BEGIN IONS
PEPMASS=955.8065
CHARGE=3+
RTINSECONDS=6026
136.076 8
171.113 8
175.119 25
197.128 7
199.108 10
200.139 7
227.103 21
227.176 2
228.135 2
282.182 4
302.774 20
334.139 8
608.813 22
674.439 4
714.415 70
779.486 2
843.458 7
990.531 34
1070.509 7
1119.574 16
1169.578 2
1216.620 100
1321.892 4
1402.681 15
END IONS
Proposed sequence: NLVGLSEQGGDVFFGEPEFEPSELLR (0.90)
Mods: none; Calculated mass: 2864.3869 Da; Share of listed intensity explained: 88%; Bonds covered: 10 of 25; Precursor neutral mass: 2864.398 Da; Order not fixed by the main ion series: N1-L2, V3-D11, G15-E16, P21-L25
Marked peaks: GL internal = 171.113, y1 = 175.119, EP-CO internal = 199.108, a2 = 200.139, EP internal = 227.103, LL internal = 227.176, b2 = 228.135, FGE internal = 334.139, y10++ = 608.813, y6 = 714.415, y7 = 843.458, y8 = 990.531, b11 = 1070.509, y9 = 1119.574, b12 = 1169.578, y10 = 1216.620, y12 = 1402.681

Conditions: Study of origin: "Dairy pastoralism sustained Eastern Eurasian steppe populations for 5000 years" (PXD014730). Experimental condition: organism: Homo sapiens (ancient); material: dental calculus; extract: demineralized, SP3 protein extraction. Digestion: trypsin. Acquisition instrument: Q Exactive.